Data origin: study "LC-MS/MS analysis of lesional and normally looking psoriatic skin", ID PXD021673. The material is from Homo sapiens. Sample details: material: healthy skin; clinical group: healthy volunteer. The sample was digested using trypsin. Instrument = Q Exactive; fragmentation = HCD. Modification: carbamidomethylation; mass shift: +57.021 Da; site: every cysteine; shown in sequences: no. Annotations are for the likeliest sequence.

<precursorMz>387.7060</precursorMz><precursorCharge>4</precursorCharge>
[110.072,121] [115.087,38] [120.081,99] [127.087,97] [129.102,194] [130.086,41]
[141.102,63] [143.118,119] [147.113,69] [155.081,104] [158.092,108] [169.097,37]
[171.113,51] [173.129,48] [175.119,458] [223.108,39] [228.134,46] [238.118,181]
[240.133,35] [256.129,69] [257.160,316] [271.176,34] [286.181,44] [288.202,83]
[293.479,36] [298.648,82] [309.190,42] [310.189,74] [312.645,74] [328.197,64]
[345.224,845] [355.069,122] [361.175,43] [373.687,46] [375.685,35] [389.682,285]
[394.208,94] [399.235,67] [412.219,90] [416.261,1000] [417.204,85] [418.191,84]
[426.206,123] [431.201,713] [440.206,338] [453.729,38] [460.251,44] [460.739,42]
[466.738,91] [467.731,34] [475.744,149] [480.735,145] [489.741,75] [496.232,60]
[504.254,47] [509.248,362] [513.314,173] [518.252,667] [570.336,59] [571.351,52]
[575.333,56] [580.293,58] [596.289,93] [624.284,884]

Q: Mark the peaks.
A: immonium H (110.072); int PG-CO (127.087); int PA-CO (141.102); int GI-CO (143.118); int PG (155.081); y1-NH3 (158.092); int PA (169.097); int GI (171.113); y1 (175.119); int PGT-H2O (238.118); int PGT (256.129); y5++ (257.160); y2-NH3 (271.176); y2 (288.202); b6++ (312.645); y3-NH3 (328.197); y3 (345.224); b7++ (361.175); b8++ (389.682); y4-NH3 (399.235); int PGTVG (412.219); y4 (416.261); b9-H2O++ (431.201); b9++ (440.206); b10-H2O++ (480.735); b10++ (489.741); b11-H2O++ (509.248); y5 (513.314); b11++ (518.252); y6 (570.336); a6 (596.289); b6 (624.284)

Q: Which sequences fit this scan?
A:
1. DGRTGHPGTVGPAGIR: 99%

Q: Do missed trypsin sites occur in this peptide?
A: After R3; 1 in total.

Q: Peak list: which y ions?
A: y1, y2, y3, y4, y5 and y6.

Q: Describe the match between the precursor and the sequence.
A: A theoretical m/z of 387.7064 puts the error at -1.0 ppm.